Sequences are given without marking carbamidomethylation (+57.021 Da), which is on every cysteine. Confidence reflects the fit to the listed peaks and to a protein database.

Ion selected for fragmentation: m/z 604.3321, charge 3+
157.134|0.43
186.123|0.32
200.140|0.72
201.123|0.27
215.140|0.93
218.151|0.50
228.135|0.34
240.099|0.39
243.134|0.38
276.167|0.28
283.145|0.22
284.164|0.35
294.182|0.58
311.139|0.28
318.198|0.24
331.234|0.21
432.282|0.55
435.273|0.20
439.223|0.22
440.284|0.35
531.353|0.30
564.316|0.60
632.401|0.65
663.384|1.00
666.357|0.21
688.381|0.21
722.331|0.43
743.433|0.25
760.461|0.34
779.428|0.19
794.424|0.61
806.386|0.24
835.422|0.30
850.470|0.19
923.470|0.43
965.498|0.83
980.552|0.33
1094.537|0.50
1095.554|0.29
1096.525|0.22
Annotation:
218.151,y2 +AK
331.234,y3 +I
432.282,y4 +T
531.353,y5 +V
632.401,y6 +T
760.461,y7 +Q
435.273,b4
564.316,b5 +E
663.384,b6 +V
794.424,b7 +M
923.470,b8 +E
200.140,y2-H2O
201.123,y2-NH3
743.433,y7-NH3
157.134,a2
Proposed peptide: AILHEVMEQQTVTIAK
Probability correct: 99%
Formula: C79H135N21O25S | Calculated mass: 1809.9659 Da | Intensity explained: 44% | Bonds covered: 11 of 15 | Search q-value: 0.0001 | Order not shown by the fragments: A1-H4, A15-K16

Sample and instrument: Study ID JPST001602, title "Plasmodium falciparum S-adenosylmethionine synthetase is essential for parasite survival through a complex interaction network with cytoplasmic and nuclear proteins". Conditions of this sample: organism: Plasmodium falciparum; strain: NF54; extract: streptavidin pull-down of biotinylated proteins; method: nanoLC-MS/MS Orbitrap Exploris 480 DDA positive mode. Digestion enzyme: trypsin. Spectra were acquired by HCD fragmentation.